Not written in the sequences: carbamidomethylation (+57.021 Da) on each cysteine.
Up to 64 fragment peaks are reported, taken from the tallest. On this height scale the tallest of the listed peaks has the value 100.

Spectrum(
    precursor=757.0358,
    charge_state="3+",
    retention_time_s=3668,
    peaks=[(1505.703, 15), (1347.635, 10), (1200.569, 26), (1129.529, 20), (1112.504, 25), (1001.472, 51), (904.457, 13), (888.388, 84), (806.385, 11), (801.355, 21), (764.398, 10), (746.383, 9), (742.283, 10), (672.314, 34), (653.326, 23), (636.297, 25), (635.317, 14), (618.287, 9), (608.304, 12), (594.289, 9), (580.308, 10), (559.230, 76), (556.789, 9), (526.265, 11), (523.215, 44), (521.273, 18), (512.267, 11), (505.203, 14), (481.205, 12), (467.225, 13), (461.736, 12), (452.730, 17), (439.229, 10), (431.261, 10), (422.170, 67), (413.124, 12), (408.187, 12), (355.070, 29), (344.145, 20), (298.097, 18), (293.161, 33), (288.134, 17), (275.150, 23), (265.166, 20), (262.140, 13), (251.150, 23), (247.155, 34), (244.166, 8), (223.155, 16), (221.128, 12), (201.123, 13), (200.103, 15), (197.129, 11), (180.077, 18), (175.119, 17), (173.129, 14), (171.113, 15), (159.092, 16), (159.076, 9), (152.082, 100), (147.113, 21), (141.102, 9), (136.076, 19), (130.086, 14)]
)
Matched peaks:
y1 147.11
y2 262.14
y3 422.17
y4 559.23
y5 672.31
y6 801.36
y7 888.39
y8 1001.47
y9 1129.53
y10 1200.57
y11 1347.64
y13 1505.70
b1 180.08
b2 293.16
b3 408.19
b4 523.22
b5 636.30
b6 764.40
b8^2 461.74
y1-NH3 130.09
y9-NH3 1112.50
b2-H2O 275.15
b4-H2O 505.20
b5-H2O 618.29
b6-H2O 746.38
b8-H2O 904.46
b8-H2O^2 452.73
b9-H2O^2 526.27
a1 152.08
a2 265.17
a5 608.30
internal GT 159.08
internal LS-CO 173.13
internal AQ 200.10
internal LS 201.12
internal LH-CO 223.16
internal LH 251.15
internal HC 298.10
internal LDD 344.15
internal HCD 413.12
internal SELH 467.23
Proposed sequence: [Acetyl]-HLDDLKGTFAQLSELHCDK (99%)
Modified residues: acetylation on the N-terminus; Elemental formula: C98H153N27O33S; Error: +0.5 ppm; Matched intensity: 75%; Neutral mass: 2268.086 Da

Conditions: Species: Homo sapiens. Experimental condition: clinical group: histologically normal; time: fetal; material: heart; extract: SDS-PAGE gel protein fractionation; method: gel fractionation, LTQ Orbitrap Velos; fraction: 24. The proteins had been digested by trypsin. Fragmentation mode: HCD.